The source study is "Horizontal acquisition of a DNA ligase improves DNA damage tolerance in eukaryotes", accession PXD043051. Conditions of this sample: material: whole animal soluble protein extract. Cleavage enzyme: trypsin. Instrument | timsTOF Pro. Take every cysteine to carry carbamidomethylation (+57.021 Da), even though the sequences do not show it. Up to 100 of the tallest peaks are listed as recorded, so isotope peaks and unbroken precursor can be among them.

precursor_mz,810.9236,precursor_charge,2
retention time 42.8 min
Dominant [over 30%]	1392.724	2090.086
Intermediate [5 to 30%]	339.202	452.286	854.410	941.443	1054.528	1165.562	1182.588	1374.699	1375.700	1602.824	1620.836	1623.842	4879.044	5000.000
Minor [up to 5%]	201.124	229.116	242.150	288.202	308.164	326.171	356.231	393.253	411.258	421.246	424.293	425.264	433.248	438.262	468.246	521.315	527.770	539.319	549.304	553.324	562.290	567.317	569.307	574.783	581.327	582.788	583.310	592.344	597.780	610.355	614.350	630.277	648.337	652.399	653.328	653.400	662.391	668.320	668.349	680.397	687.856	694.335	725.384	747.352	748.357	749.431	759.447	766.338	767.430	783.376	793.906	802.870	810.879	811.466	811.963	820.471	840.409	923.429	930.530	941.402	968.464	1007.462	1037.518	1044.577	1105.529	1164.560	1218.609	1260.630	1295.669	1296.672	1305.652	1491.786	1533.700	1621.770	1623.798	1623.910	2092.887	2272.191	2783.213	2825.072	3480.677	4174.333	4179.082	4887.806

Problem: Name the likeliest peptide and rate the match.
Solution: {"EVPIQISADDQHLR": 0.99}

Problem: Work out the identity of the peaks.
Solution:
mz,ion
288.202,y2+
425.264,y3+
553.324,y4+
668.349,y5+
783.376,y6+
854.410,y7+
941.443,y8+
1054.528,y9+
527.770,y9++
1182.588,y10+
1295.669,y11+
648.337,y11++
1392.724,y12+
1491.786,y13+
229.116,b2+
326.171,b3+
567.317,b5+
680.397,b6+
767.430,b7+
766.338,y6-NH3+
923.429,y8-H2O+
1165.562,y10-NH3+
582.788,y10-H2O++
1374.699,y12-H2O+
687.856,y12-H2O++
308.164,b3-H2O+
421.246,b4-H2O+
549.304,b5-H2O+
662.391,b6-H2O+
201.124,a2+
539.319,a5+
652.399,a6+
1620.836,precursor+
242.150,int IQ
339.202,int PIQ
452.286,int PIQI
610.355,int PIQISA
653.400,a6+ isotope
1296.672,y11+ isotope
1375.700,y12-H2O+ isotope

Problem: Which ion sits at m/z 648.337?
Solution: The signal at m/z 648.337 is annotated y11++: the last 11 residues (IQISADDQHLR), charge 2+.

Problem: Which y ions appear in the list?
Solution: y2, y3, y4, y5, y6, y7, y8, y9, y10, y11, y12 and y13.

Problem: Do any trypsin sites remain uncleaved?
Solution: No, none.